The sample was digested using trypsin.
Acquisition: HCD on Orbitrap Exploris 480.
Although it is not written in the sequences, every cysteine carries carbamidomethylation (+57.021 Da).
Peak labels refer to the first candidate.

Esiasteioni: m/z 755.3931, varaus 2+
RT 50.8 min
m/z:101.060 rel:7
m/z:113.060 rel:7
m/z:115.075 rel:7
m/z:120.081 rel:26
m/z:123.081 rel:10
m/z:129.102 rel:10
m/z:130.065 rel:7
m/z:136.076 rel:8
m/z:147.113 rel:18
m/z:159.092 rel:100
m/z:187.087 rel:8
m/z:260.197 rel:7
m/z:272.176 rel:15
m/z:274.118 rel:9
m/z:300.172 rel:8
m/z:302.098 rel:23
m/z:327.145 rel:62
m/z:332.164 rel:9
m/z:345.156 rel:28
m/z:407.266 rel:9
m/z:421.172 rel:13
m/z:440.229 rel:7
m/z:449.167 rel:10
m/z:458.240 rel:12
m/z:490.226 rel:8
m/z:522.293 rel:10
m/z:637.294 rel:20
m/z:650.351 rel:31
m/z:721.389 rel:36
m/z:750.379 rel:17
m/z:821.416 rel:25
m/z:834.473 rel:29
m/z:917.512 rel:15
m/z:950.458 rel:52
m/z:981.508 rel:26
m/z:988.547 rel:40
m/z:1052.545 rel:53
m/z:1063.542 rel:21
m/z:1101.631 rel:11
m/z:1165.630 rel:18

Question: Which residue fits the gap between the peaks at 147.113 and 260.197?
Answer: The residue mass of leucine or isoleucine (L/I) is 113.084, which matches the gap of 113.084.

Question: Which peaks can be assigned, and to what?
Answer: 147.113 -> y1, 260.197 -> y2, 407.266 -> y3, 522.293 -> y4, 650.351 -> y6, 721.389 -> y7, 834.473 -> y8, 981.508 -> y9, 1052.545 -> y10, 1165.630 -> y11, 345.156 -> b3, 458.240 -> b4, 129.102 -> y1-H2O, 917.512 -> y9-CH4SO, 988.547 -> y10-CH4SO, 1101.631 -> y11-CH4SO, 327.145 -> b3-H2O, 440.229 -> b4-H2O, 272.176 -> internal WL-CO, 274.118 -> internal SW, 300.172 -> internal WL, 332.164 -> internal LAM(ox), 120.081 -> F immonium, 159.092 -> W immonium

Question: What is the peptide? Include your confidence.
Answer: ASWLAM(ox)LAGADFIK (99%)